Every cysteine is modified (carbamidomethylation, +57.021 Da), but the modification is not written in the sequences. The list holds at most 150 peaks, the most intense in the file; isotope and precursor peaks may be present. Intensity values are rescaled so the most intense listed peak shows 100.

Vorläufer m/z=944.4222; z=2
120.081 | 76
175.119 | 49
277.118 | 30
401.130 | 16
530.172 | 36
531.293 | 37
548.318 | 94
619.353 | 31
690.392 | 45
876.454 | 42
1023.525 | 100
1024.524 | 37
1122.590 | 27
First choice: (ac)-SSDSEM(ox)AVFGEAAPYLR 90%
Modified residues: acetylation on the N-terminus and oxidation on M6
Formula: C81H122N20O30S
Monoisotopic mass: 1886.8356 Da
Mass error: -3.1 ppm
Matched intensity: 95%
Bonds covered: 7 of 16
Protein match: Myosin-2 (Myh2, G3V6E1)
Protein positions: 2-18
Organism: Rattus norvegicus
Precursor neutral mass: 1886.830 Da
Assignments: F immonium at 120.081 | y1 at 175.119 | b4-H2O at 401.130 | b5-H2O at 530.172 | y4-NH3 at 531.293 | y4 at 548.318 | y5 at 619.353 | y6 at 690.392 | y8 at 876.454 | y9 at 1023.525 | y9+i at 1024.524 | y10 at 1122.590

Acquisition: Sample origin: Rattus norvegicus. Experimental condition: method: nanoLC-MS/MS, data-dependent acquisition, label-free. The protease used was trypsin.